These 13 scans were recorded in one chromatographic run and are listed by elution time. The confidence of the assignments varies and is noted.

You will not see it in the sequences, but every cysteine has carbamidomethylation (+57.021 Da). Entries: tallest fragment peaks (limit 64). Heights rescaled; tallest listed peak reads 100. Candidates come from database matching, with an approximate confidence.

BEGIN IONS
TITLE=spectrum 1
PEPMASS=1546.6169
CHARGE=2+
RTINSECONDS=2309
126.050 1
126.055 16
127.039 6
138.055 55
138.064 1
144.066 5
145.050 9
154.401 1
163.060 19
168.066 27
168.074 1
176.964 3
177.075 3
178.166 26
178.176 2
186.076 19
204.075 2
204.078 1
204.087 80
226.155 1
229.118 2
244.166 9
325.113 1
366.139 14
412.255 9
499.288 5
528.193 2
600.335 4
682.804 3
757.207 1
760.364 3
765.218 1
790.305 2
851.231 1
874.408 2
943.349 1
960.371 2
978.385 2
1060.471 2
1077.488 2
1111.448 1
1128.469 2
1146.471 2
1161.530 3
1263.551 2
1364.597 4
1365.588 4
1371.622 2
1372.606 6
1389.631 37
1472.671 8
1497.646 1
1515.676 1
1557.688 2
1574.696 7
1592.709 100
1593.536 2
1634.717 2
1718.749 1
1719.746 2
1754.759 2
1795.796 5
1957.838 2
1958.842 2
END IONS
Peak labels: {"244.166": "y2+", "412.255": "y4+", "499.288": "y5+", "600.335": "y6+", "760.364": "y7+", "874.408": "y8+", "1060.471": "y10+", "1161.530": "y11+", "229.118": "b2+", "790.305": "b7+", "978.385": "b9+", "1146.471": "b11+", "226.155": "y2-H2O+", "960.371": "b9-H2O+", "1128.469": "b11-H2O+", "138.055": "HexNAc fragment", "144.066": "HexNAc fragment", "168.066": "HexNAc-2H2O", "186.076": "HexNAc-H2O", "204.087": "HexNAc", "366.139": "HexHexNAc", "528.193": "Hex2HexNAc", "1389.631": "Y0+", "1592.709": "Y1+", "1795.796": "Y2+", "1957.838": "Y3+", "1958.842": "Y3+ M+1"}
Possible peptides: {"VETGEN(+1702.58)CTSPAPK": "90%"}
Protein match: Inositol 1,4,5-trisphosphate-gated calcium channel ITPR1 (Itpr1, P11881) | Location: 2498-2510 | Organism: Mus musculus | Precursor neutral mass: 3091.219 Da

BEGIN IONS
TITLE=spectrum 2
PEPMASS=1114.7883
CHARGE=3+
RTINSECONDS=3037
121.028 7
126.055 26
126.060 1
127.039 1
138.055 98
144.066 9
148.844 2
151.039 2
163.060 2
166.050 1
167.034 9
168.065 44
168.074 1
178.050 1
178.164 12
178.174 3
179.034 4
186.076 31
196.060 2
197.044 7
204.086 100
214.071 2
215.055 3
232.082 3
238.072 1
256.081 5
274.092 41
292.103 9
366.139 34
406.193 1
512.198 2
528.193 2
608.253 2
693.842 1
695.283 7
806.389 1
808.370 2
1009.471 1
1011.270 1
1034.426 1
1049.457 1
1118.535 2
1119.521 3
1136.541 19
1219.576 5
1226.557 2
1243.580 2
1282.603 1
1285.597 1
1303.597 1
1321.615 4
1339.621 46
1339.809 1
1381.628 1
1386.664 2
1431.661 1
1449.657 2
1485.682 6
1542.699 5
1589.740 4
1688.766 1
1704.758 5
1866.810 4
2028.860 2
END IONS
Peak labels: {"406.193": "y4+", "608.253": "y6+", "695.283": "y7+", "808.370": "y8+", "138.055": "HexNAc fragment", "144.066": "HexNAc fragment", "168.065": "HexNAc-2H2O", "186.076": "HexNAc-H2O", "204.086": "HexNAc", "274.092": "NeuAc-H2O", "292.103": "NeuAc", "366.139": "HexHexNAc", "512.198": "HexHexNAcFuc", "528.193": "Hex2HexNAc", "1136.541": "Y0+", "1339.621": "Y1+", "1485.682": "Y1+Fuc+", "1542.699": "Y2+", "1688.766": "Y2+Fuc+", "1704.758": "Y3+", "1866.810": "Y4+", "2028.860": "Y5+"}
Possible peptides: {"ITNISSDDSGK with an N-glycan of about 2206 Da, composition not settled": "90%"}
Precursor neutral mass: 3341.343 Da

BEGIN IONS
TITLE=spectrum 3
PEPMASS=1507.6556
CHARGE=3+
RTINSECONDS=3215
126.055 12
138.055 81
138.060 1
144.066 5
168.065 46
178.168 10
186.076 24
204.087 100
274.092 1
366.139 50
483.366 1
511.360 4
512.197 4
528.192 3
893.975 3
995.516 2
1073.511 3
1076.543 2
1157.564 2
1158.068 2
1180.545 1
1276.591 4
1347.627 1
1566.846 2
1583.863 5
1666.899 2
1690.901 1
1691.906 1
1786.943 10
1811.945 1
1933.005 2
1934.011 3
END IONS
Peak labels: none made
Possible peptides: unassigned
Precursor neutral mass: 4519.945 Da

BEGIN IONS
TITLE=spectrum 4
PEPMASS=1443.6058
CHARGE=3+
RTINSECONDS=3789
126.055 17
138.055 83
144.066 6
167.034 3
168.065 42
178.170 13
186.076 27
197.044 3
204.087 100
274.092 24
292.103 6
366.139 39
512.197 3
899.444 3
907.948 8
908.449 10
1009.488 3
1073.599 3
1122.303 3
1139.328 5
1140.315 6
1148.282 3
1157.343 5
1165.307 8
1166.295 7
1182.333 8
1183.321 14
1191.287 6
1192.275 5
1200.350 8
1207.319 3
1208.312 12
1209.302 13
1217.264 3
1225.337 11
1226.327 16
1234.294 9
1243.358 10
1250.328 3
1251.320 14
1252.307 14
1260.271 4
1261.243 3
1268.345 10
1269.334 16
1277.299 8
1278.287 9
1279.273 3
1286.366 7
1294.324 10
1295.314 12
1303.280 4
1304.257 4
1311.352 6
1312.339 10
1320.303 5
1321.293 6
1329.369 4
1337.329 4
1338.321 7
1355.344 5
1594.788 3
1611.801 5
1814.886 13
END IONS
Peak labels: none made
Possible peptides: no reliable match
Precursor neutral mass: 4327.796 Da

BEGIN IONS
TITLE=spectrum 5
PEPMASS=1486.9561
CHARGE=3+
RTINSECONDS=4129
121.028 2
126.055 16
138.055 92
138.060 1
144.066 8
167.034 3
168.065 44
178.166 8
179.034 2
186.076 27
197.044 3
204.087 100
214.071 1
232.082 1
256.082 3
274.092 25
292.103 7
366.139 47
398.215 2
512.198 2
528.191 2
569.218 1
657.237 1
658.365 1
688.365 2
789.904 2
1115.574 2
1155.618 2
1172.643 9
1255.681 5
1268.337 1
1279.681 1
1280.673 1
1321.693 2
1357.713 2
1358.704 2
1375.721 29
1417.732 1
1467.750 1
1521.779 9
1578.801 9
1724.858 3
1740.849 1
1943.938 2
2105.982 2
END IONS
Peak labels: {"398.215": "y3+", "658.365": "y5+", "138.055": "HexNAc fragment", "144.066": "HexNAc fragment", "168.065": "HexNAc-2H2O", "186.076": "HexNAc-H2O", "204.087": "HexNAc", "274.092": "NeuAc-H2O", "292.103": "NeuAc", "366.139": "HexHexNAc", "512.198": "HexHexNAcFuc", "528.191": "Hex2HexNAc", "657.237": "HexHexNAcNeuAc", "688.365": "Y1++", "789.904": "Y2++", "1172.643": "Y0+", "1375.721": "Y1+", "1521.779": "Y1+Fuc+", "1578.801": "Y2+", "1724.858": "Y2+Fuc+", "1740.849": "Y3+"}
Possible peptides: {"LVN(+3284.17)STFLHNK as its M+2 isotope": "90%"}
Precursor neutral mass: 4457.846 Da (M+2 peak)

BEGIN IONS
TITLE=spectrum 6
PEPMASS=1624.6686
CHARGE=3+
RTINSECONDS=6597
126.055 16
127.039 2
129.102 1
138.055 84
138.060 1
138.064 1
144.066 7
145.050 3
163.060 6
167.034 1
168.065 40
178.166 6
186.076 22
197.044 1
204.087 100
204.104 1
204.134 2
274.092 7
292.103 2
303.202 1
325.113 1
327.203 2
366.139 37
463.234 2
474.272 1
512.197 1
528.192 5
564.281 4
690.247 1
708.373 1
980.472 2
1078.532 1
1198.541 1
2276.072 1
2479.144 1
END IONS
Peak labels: none made
Possible peptides: unidentified
Precursor neutral mass: 4870.984 Da

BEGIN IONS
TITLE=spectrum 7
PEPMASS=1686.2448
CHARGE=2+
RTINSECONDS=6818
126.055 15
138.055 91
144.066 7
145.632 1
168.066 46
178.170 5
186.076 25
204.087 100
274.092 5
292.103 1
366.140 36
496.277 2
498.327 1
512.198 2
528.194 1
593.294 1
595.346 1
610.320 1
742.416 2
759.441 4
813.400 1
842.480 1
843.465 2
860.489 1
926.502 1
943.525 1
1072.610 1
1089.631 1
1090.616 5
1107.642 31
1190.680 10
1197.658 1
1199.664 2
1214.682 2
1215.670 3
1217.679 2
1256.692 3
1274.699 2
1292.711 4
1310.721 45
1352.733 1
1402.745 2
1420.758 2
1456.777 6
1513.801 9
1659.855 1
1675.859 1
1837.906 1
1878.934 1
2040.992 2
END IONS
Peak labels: {"496.277": "y4+", "610.320": "y5+", "498.327": "b5+", "759.441": "b7+", "860.489": "b8+", "593.294": "y5-NH3+", "595.346": "b6-NH3+", "742.416": "b7-NH3+", "842.480": "b8-H2O+", "843.465": "b8-NH3+", "943.525": "b9-H2O+", "138.055": "HexNAc fragment", "144.066": "HexNAc fragment", "168.066": "HexNAc-2H2O", "186.076": "HexNAc-H2O", "204.087": "HexNAc", "366.140": "HexHexNAc", "512.198": "HexHexNAcFuc", "528.194": "Hex2HexNAc", "1107.642": "Y0+", "1310.721": "Y1+", "1456.777": "Y1+Fuc+", "1513.801": "Y2+", "1659.855": "Y2+Fuc+", "1675.859": "Y3+", "1837.906": "Y4+"}
Possible peptides: {"VLTLANFTTK, glycosylated (about 2264 Da of glycan, composition uncertain)": "90%"}
Precursor neutral mass: 3370.475 Da

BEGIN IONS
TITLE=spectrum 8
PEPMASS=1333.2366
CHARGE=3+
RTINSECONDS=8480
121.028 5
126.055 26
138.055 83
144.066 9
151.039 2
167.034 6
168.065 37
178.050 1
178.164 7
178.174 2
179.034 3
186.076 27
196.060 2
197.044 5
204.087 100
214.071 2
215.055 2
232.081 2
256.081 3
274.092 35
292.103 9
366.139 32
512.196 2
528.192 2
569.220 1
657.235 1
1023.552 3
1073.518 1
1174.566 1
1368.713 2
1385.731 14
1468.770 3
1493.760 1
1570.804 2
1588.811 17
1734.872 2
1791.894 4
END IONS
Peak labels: none made
Possible peptides: not identified
Precursor neutral mass: 3996.688 Da

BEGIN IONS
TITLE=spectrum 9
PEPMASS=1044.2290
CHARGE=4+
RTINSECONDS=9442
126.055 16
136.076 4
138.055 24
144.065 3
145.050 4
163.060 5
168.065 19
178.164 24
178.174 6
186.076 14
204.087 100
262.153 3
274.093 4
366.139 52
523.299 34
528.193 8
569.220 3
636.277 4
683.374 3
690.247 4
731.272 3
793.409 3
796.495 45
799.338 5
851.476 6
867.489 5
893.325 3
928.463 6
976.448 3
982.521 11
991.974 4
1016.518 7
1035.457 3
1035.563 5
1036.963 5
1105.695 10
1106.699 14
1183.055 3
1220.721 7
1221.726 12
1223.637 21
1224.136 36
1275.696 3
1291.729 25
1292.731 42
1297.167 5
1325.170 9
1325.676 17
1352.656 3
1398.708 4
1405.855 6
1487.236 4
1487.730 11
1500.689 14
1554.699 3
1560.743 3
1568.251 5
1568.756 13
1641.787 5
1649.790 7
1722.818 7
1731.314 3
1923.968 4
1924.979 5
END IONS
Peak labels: none made
Possible peptides: none found
Precursor neutral mass: 4172.887 Da

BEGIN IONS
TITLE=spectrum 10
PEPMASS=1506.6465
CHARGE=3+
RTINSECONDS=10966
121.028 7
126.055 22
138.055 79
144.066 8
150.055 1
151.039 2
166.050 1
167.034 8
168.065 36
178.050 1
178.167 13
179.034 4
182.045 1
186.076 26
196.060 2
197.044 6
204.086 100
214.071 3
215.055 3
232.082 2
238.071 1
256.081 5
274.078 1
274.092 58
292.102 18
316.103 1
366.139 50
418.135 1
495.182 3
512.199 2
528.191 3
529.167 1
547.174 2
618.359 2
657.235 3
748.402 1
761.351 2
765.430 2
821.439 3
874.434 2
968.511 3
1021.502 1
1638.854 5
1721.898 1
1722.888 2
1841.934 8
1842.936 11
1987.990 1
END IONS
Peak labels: {"618.359": "y5+", "765.430": "y6+", "761.351": "b7+", "874.434": "b8+", "1021.502": "b9+", "748.402": "y6-NH3+", "138.055": "HexNAc fragment", "144.066": "HexNAc fragment", "168.065": "HexNAc-2H2O", "186.076": "HexNAc-H2O", "204.086": "HexNAc", "274.092": "NeuAc-H2O", "292.102": "NeuAc", "366.139": "HexHexNAc", "512.199": "HexHexNAcFuc", "528.191": "Hex2HexNAc", "657.235": "HexHexNAcNeuAc", "1638.854": "Y0+", "1841.934": "Y1+", "1987.990": "Y1+Fuc+", "1842.936": "Y1+ M+1"}
Possible peptides: {"MTQESALIFPFLNK carrying about 2879 Da of N-glycan of unsettled composition": "90%"}
Precursor neutral mass: 4516.918 Da

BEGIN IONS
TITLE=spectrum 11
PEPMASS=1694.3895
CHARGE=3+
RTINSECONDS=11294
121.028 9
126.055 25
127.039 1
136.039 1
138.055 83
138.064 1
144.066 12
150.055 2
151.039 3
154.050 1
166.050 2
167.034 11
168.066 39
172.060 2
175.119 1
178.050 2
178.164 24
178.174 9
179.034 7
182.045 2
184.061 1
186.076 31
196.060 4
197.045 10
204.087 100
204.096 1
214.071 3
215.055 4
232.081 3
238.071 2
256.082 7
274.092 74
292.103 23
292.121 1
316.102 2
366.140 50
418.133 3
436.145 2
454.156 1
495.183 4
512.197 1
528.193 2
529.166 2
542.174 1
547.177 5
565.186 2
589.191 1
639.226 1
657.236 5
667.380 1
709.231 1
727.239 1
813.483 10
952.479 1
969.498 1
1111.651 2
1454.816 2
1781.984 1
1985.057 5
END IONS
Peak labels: none made
Possible peptides: no confident match
Precursor neutral mass: 5080.147 Da

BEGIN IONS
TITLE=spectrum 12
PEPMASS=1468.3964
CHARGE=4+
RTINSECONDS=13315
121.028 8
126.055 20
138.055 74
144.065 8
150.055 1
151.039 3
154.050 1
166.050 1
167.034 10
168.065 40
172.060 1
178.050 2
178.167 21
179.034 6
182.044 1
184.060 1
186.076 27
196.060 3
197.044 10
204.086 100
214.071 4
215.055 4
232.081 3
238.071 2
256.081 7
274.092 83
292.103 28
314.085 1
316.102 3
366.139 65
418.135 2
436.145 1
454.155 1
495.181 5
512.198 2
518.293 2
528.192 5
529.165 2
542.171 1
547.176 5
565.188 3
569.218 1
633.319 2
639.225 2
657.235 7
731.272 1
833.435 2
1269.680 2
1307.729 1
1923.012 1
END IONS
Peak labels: none made
Possible peptides: not identified
Precursor neutral mass: 5869.556 Da

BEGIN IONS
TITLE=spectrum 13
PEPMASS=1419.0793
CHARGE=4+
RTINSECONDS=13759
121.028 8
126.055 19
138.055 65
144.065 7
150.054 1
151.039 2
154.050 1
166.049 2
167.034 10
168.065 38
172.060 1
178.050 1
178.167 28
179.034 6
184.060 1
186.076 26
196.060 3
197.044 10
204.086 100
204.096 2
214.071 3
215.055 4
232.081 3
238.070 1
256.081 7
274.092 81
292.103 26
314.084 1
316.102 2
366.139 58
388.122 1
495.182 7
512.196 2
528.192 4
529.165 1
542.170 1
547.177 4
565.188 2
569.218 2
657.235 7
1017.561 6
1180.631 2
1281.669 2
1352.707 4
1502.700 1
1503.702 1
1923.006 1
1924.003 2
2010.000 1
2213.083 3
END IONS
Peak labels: {"1017.561": "y9+", "1180.631": "y10+", "1281.669": "y11+", "1352.707": "y12+", "138.055": "HexNAc fragment", "144.065": "HexNAc fragment", "168.065": "HexNAc-2H2O", "186.076": "HexNAc-H2O", "204.086": "HexNAc", "274.092": "NeuAc-H2O", "292.103": "NeuAc", "366.139": "HexHexNAc", "512.196": "HexHexNAcFuc", "528.192": "Hex2HexNAc", "657.235": "HexHexNAcNeuAc", "2010.000": "Y0+", "2213.083": "Y1+"}
Possible peptides: {"EEN(+3663.29)ATIATYPEFGVLDLK": "90%"}
Protein match: Sodium/potassium-transporting ATPase subunit beta-3 (Atp1b3, P97370) | Location: 195-212 | Organism: Mus musculus | Precursor neutral mass: 5672.288 Da

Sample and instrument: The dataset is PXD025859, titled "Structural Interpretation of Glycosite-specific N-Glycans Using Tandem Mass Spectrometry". Sample conditions: organism: Mus musculus; material: brain; treatment: untreated; extract: C18 desalting, MAX then HILIC glycopeptide enrichment. The proteins were cleaved with trypsin. Spectra were acquired by HCD fragmentation; the instrument was Orbitrap Fusion Lumos.